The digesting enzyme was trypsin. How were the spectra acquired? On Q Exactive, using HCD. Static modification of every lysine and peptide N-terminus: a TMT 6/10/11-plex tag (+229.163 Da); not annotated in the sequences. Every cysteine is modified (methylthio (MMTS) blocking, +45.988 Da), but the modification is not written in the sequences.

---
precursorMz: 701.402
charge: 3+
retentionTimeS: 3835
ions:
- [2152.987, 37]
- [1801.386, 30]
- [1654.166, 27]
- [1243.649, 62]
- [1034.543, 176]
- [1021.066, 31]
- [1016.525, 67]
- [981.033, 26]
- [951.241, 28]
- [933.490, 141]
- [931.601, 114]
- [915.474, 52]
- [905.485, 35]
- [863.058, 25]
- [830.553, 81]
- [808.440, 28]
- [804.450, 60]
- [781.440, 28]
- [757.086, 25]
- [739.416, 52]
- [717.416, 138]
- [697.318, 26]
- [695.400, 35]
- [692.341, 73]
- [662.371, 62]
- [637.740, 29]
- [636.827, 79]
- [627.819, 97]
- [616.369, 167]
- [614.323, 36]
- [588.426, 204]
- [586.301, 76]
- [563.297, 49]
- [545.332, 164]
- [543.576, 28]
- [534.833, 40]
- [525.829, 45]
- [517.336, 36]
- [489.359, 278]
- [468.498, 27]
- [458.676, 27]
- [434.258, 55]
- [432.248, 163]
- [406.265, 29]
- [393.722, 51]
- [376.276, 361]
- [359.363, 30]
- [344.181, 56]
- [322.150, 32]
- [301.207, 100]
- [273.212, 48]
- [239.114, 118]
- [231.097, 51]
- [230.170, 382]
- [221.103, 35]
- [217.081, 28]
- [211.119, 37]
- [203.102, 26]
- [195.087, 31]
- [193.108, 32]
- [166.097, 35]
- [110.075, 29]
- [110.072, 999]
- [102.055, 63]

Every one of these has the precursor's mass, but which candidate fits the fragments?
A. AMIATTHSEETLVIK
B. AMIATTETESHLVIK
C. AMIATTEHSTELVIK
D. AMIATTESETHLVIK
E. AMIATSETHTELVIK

Candidate E, AMIATSETHTELVIK. Per candidate, the matched b and y ions number 10 for A, 8 for B, 12 for C, 10 for D and 16 for E.

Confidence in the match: secure
Fragment assignments:
- imm H, 110.072
- whole tag, 230.170
- y1, 376.276
- y2, 489.359
- y3, 588.426
- b8, 1034.543
- b4, 616.369
- b3, 545.332
- b2, 432.248
- b7, 933.490
- b5, 717.416
- TH internal, 239.114
- y6, 931.601
- b1, 301.207
- b10-H2O^2+, 627.819
- y5, 830.553
- b10^2+, 636.827
- b9^2+, 586.301
- b11-H2O^2+, 692.341
- b8-H2O, 1016.525
- imm E, 102.055
- b6, 804.450
- TEL internal, 344.181
- b7-H2O, 915.474
- ET internal, 231.097
- a1, 273.212
- y7-H2O^2+, 525.829
- y7^2+, 534.833
- TH-CO internal, 211.119
- a3, 517.336
- TH-H2O internal, 221.103
- precursor-H2O^3+, 695.400
- SE internal, 217.081
- ET-CO internal, 203.102